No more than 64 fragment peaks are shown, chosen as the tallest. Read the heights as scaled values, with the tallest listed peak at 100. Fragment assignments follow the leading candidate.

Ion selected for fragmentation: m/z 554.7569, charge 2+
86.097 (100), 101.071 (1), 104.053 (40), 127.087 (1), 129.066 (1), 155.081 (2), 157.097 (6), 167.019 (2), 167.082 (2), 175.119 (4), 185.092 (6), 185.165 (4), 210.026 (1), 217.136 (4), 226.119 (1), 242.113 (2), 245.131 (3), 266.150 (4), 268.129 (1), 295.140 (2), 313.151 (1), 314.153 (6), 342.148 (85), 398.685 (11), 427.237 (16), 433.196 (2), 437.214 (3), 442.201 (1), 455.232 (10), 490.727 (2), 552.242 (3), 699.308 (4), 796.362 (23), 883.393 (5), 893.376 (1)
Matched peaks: 796.362 (y6) | 398.685 (y6^2) | 883.393 (y7) | 699.308 (y5) | 175.119 (y1) | 437.214 (y3) | 552.242 (y4) | 295.140 (b4-H2O) | 433.196 (y7-H2O^2) | 490.727 (y8^2) | 226.119 (b3) | 129.066 (b2) | 442.201 (y7^2) | 313.151 (b4) | 101.071 (a2)
Peptide candidates:
1) AGPSPFDFDR - near certain, 99%
Calculated monoisotopic mass: 1107.4985 Da
Precursor mass error: +0.7 ppm
Intensity explained: 18%
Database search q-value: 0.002

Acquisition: Source species: Drosophila melanogaster. Sample details: material: whole larvae lysate; extract: anti-Myc immunoprecipitation. Cleaved with trypsin. The instrument in this experiment was Q Exactive.